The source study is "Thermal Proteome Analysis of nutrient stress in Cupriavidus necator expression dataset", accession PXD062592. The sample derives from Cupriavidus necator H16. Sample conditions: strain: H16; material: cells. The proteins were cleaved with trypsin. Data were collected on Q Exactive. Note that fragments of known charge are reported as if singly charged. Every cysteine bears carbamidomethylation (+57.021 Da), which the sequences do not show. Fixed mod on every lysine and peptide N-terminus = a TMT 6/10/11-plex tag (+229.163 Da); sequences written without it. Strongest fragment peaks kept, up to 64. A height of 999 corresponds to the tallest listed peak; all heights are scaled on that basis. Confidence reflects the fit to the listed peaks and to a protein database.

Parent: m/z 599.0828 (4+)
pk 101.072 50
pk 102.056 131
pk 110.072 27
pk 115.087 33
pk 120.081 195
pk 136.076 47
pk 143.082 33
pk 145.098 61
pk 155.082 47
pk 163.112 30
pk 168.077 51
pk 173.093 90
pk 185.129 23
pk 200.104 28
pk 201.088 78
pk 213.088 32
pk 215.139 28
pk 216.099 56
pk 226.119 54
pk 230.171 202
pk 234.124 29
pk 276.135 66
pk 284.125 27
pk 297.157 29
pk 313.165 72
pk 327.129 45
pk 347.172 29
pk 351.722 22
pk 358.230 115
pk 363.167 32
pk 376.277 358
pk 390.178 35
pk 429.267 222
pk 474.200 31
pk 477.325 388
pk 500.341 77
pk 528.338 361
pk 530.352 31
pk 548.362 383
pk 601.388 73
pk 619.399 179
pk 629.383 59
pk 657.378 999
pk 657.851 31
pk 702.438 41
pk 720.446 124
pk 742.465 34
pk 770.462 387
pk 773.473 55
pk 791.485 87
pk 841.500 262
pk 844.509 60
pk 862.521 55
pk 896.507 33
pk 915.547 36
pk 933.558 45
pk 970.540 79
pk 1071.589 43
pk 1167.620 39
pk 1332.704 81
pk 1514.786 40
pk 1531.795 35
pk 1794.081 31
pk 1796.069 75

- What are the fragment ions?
    376.277 y1+
  477.325 y2+
  548.362 y3+
  619.399 y4+
  720.446 y5+
  791.485 y6+
  862.521 y7+
  933.558 y8+
  358.230 b1+
  429.267 b2+
  528.338 b3+
  657.378 b4+
  770.462 b5+
  841.500 b6+
  970.540 b7+
  1071.589 b8+
  1332.704 b10+
  1531.795 b12+
  530.352 y3-H2O+
  601.388 y4-H2O+
  702.438 y5-H2O+
  351.722 y5-H2O++
  773.473 y6-H2O+
  844.509 y7-H2O+
  915.547 y8-H2O+
  1167.620 b9-H2O+
  500.341 a3+
  629.383 a4+
  742.465 a5+
  115.087 int. AA-CO
  143.082 int. AA
  145.098 int. AT-CO
  155.082 int. AT-H2O
  173.093 int. AT
  185.129 int. IA
  200.104 int. QA
  201.088 int. AE
  216.099 int. TN
  276.135 int. FQ
  347.172 int. FQA
  363.167 int. TNF
  390.178 int. NFQ
  101.072 imm(Q)
  102.056 imm(E)
  120.081 imm(F)
  230.171 cleaved tag

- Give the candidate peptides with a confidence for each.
  QAVEIAETNFQAAATAATK
Probability correct: 99%

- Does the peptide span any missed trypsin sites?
  It has none.

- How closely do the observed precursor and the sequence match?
  By calculation the m/z is 599.0824, which means an error of +0.7 ppm.